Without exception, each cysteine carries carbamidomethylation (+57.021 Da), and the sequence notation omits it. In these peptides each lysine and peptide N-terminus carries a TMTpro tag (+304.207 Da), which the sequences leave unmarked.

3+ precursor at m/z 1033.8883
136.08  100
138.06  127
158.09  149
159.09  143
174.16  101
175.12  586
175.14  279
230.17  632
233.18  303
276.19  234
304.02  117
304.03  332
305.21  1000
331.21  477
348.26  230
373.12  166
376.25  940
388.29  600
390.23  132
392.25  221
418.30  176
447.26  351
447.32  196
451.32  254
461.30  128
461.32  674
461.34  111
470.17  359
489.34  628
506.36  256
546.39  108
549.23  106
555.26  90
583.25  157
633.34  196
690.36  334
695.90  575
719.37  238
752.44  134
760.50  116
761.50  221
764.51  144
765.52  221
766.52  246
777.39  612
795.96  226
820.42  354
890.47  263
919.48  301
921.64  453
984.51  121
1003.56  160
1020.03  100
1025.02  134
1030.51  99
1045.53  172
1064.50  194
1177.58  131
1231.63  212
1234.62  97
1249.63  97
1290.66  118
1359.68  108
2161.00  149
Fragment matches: {"y1": 175.12, "y3": 331.21, "y7": 719.37, "y8": 820.42, "y9": 919.48, "y12": 1234.62, "b1": 376.25, "b2": 489.34, "b3": 921.64, "b3^2": 461.32, "b7^2": 695.90, "b8^2": 752.44, "b9^2": 795.96, "y1-NH3": 158.09, "y10-H2O": 1030.51, "y20-H2O": 2161.00, "a1": 348.26, "a2": 461.34, "int(PCD)": 373.12, "int(PPCD)": 470.17, "int(PPCDL)": 583.25, "cleaved tag": 305.21}
Sequence: ALKPPCDLSM(ox)QSVEVTGTTEGVR [good, 90%]
Monoisotopic mass: 3098.6237 Da | Intensity explained: 48% | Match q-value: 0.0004 | Species: Rattus norvegicus | Precursor neutral mass: 3098.643 Da

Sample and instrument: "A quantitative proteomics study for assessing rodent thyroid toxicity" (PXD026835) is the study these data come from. Derived from Rattus norvegicus. Sample details: strain: Wistar (RjHan:WI), male; material: liver; fraction: 2. Digest: trypsin. The mass spectrometer used was Q Exactive HF, with HCD as the fragmentation method.